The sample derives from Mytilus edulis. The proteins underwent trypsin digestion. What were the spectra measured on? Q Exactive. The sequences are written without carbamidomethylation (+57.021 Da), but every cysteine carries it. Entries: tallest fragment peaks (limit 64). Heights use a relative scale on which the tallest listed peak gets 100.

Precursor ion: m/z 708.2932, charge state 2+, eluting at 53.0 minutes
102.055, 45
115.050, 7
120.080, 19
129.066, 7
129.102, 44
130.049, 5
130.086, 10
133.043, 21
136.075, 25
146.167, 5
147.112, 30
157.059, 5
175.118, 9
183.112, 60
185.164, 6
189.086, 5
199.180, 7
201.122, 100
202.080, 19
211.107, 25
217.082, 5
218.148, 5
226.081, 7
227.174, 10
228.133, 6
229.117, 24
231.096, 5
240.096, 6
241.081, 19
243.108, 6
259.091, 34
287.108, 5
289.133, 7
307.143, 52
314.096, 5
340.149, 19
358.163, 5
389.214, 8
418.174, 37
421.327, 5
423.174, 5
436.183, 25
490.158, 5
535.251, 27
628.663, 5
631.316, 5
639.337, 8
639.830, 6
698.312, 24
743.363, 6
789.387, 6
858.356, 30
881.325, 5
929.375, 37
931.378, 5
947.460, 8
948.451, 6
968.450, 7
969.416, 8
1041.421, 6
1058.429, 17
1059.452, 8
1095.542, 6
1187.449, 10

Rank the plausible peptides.
EVEEACYVECK
Reliability: 99%
Close rivals: none

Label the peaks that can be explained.
  147.112 y(1)
  307.143 y(2)
  436.183 y(3)
  535.251 y(4)
  698.312 y(5)
  858.356 y(6)
  929.375 y(7)
  1058.429 y(8)
  1187.449 y(9)
  229.117 b(2)
  358.163 b(3)
  881.325 b(7)
  129.102 y(1)-H2O
  130.086 y(1)-NH3
  289.133 y(2)-H2O
  418.174 y(3)-H2O
  1041.421 y(8)-NH3
  211.107 b(2)-H2O
  340.149 b(3)-H2O
  102.055 a(1)
  201.122 a(2)
  231.096 int EE-CO
  241.081 int EE-H2O
  259.091 int EE
  490.158 int EEAC
  133.043 Imm-C(cam)
  136.075 Imm-Y

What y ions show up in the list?
y1, y2, y3, y4, y5, y6, y7, y8 and y9.

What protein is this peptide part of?
Transporter svop-1,Synaptic vesicle 2-related protein (MEDL_49863, A0A8S3U0P3), residues 363 to 373 (shared; other genes: 1).

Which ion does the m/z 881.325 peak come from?
The peak at m/z 881.325 belongs to b(7), i.e. the first 7 residues (EVEEACY), charge 1+.